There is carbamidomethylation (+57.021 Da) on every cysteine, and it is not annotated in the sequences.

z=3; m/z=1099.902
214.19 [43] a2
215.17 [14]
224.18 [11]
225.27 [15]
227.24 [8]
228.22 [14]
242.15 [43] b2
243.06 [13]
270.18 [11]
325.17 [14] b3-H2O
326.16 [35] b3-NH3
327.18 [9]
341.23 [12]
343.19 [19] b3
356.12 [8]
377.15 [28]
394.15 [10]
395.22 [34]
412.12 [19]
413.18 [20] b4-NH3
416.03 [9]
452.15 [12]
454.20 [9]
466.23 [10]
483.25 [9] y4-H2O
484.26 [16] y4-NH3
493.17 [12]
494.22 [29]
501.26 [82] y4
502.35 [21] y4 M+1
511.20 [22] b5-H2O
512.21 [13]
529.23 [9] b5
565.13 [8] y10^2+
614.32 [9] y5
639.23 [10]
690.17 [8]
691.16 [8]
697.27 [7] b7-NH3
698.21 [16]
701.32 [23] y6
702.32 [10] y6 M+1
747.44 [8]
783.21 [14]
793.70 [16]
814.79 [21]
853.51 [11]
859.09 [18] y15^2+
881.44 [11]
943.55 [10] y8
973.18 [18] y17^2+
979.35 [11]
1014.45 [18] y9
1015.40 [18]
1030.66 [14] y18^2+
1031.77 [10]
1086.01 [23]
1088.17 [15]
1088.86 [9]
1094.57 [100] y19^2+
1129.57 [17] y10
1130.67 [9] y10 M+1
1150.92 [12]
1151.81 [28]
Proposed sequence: QLTSVQGGLLIQDLDMHGFDDAEISIPTKR
Match confidence: 0.99
Elemental formula: C143H233N39O48S; Explained intensity: 52%; Bonds covered: 13 of 29; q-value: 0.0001; From protein: Bifunctional purine biosynthesis protein PurH (purH, P12048); Taxon: Bacillus subtilis

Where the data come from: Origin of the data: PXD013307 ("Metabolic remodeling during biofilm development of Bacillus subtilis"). The biological source of the sample is Bacillus subtilis subsp. subtilis NCIB 3610 = ATCC 6051 = DSM 10. Experimental condition: strain: NCIB 3610; material: pellicle biofilm cells; time: 28 h. The proteins underwent trypsin digestion. MS2 fragmentation method: HCD. Fragment m/z values are accurate only to about 0.5.